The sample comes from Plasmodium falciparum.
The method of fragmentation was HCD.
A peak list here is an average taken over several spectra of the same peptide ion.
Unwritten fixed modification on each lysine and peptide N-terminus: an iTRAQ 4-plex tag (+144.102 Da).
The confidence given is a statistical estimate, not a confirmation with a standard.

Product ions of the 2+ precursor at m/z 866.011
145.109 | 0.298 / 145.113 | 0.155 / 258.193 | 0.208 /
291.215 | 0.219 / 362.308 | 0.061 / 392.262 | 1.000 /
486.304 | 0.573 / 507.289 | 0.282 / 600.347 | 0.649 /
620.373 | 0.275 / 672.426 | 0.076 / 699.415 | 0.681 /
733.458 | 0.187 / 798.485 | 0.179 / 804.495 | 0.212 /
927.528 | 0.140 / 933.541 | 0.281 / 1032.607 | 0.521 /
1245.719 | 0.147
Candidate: LLDNVVEALLDTK
Assignment confidence: very high, 99%
Alternative assignments: none
Molecular formula: C72[13C]6H135N17[15N]2O24 | Share of listed intensity explained: 95% | Backbone bonds with an ion: 11 of 12
Fragment ions:
145.109 | 0.298 <cleaved tag> / 145.113 | 0.155 <?> / 258.193 | 0.208 <b1> /
291.215 | 0.219 <y1> / 362.308 | 0.061 <?> / 392.262 | 1.000 <y2> /
486.304 | 0.573 <b3> / 507.289 | 0.282 <y3> / 600.347 | 0.649 <b4> /
620.373 | 0.275 <y4> / 672.426 | 0.076 <?> / 699.415 | 0.681 <b5> /
733.458 | 0.187 <y5> / 798.485 | 0.179 <b6> / 804.495 | 0.212 <y6> /
927.528 | 0.140 <b7> / 933.541 | 0.281 <y7> / 1032.607 | 0.521 <y8> /
1245.719 | 0.147 <y10>